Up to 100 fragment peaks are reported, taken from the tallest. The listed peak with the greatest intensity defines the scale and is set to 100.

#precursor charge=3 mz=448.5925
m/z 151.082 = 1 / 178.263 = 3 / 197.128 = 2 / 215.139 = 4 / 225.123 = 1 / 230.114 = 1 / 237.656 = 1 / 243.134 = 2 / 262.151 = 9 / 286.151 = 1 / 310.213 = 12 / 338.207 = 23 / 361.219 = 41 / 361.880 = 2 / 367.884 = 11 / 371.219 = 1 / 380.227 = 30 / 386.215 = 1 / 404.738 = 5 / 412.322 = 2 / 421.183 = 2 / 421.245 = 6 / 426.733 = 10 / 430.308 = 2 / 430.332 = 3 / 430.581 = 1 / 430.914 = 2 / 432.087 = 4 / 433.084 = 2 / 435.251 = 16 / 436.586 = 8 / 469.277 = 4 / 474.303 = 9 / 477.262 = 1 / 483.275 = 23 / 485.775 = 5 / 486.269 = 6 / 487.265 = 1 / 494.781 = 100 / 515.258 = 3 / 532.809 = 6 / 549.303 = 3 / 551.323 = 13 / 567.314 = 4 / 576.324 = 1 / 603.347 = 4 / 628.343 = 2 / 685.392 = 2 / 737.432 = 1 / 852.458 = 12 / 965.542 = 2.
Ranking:
1. ELITQRELVSR - firm, 99%
Chemical formula: C57H102N18O19
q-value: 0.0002
Protein match: Prohibitin 1 (PHB1, P35232)
Protein positions: 138-148
Residues whose order the peaks leave open: E1-L2, T4-Q5, S10-R11
Fragment annotation: {"y2": 262.151, "y3": 361.219, "y4": 474.303, "y4 2+": 237.656, "y5": 603.347, "y6 2+": 380.227, "y8 2+": 494.781, "y9 2+": 551.323, "y9 3+": 367.884, "b2": 243.134, "b6 2+": 371.219, "y7-H2O 2+": 435.251, "y8-H2O 2+": 485.775, "y8-NH3 2+": 486.269, "b2-H2O": 225.123, "b3-H2O": 338.207, "b5-H2O": 567.314, "b7-H2O": 852.458, "b7-H2O 2+": 426.733, "b8-H2O": 965.542, "b8-H2O 2+": 483.275, "b9-H2O 2+": 532.809, "b10-H2O 2+": 576.324, "a2": 215.139, "internal TQ": 230.114, "internal RE": 286.151, "internal TQR": 386.215, "internal TQRE": 515.258}

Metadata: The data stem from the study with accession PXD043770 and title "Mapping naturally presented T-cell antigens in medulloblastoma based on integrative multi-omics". The sample analysed here came from Homo sapiens. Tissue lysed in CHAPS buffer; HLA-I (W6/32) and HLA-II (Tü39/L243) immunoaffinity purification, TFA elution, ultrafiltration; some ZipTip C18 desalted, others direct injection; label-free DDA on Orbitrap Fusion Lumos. Sample details: material: brain tumor tissue; clinical group: medulloblastoma; extract: HLA class I immunoprecipitation (W6/32). The samples were not digested with a protease. Data were collected with CID fragmentation on Orbitrap Fusion Lumos.